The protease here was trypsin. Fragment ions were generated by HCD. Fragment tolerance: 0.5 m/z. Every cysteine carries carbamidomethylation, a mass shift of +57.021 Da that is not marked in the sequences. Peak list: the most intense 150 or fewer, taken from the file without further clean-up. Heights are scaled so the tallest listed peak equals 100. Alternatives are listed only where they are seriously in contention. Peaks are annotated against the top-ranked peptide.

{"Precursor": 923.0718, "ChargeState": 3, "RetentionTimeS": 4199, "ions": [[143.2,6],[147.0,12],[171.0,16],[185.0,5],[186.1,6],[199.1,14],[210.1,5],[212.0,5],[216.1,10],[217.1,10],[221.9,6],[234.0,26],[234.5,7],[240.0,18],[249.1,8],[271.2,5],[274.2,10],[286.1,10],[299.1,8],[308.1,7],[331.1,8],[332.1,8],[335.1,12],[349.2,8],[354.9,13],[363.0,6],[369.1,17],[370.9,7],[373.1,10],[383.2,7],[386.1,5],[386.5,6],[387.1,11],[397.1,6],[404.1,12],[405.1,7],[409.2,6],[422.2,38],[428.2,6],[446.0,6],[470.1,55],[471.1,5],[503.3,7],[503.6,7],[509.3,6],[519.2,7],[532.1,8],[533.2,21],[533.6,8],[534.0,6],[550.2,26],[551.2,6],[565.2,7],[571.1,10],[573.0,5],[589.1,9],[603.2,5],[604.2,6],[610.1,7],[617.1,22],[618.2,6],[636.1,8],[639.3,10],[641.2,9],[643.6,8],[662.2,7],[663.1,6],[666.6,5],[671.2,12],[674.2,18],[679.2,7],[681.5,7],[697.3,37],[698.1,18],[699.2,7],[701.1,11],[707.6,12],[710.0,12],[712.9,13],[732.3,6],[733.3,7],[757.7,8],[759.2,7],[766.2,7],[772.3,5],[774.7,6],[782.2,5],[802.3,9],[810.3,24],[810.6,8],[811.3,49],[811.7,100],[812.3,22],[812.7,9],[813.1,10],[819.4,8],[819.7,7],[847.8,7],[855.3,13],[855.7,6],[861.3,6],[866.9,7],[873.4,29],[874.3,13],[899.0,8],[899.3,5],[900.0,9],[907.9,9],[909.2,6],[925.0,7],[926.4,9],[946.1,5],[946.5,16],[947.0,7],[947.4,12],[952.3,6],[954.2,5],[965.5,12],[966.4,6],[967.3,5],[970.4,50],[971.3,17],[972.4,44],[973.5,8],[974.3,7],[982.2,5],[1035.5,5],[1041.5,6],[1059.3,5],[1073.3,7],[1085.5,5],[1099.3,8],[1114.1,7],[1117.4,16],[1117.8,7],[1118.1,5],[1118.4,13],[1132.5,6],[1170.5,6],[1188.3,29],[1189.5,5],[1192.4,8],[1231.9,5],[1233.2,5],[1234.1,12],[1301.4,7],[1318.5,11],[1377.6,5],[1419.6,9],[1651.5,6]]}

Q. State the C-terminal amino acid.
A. Residue: lysine (K).

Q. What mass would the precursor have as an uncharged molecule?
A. 2766.194 Da, calculated as (m/z − 1.00728) × 3.

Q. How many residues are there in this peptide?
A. A total of 24 residues.

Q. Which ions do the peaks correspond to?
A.
m/z 147.0: y1 +K
m/z 234.0: y2 +S
m/z 335.1: y3 +T
m/z 422.2: y4 +S
m/z 550.2: y5 +Q
m/z 697.3: y6 +F
m/z 810.3: y7 +L
m/z 970.4: y8 +C
m/z 1117.4: y9 +F
m/z 1318.5: y11 +SN
m/z 1419.6: y12 +T
m/z 847.8: y14²⁺ +DC
m/z 240.0: b2 +[Gln->pyro-Glu]-QQ
m/z 354.9: b3 +D
m/z 470.1: b4 +D
m/z 617.1: b5 +F
m/z 674.2: b6 +G
m/z 802.3: b7 +K
m/z 873.4: b8 +A
m/z 972.4: b9 +V
m/z 1188.3: b11 +TD
m/z 899.3: b16²⁺
m/z 216.1: y2-H2O
m/z 217.1: y2-NH3
m/z 404.1: y4-H2O
m/z 533.2: y5-NH3
m/z 679.2: y6-H2O
m/z 855.3: b8-H2O
m/z 1170.5: b11-H2O
m/z 589.1: a5
m/z 471.1: b4 M+1
m/z 551.2: y5 M+1
m/z 618.2: b5 M+1
m/z 698.1: y6 M+1
m/z 874.3: b8 M+1
m/z 971.3: y8 M+1
m/z 973.5: b9 M+1
m/z 1189.5: b11 M+1

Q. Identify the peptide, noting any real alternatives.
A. {"[Gln->pyro-Glu]-QQDDFGKAVTDCTSNFCLFQSTSK": "99%"}

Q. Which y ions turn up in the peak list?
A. y1, y2, y3, y4, y5, y6, y7, y8, y9, y11, y12 and y14.

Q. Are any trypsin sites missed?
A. After K7; 1 in total.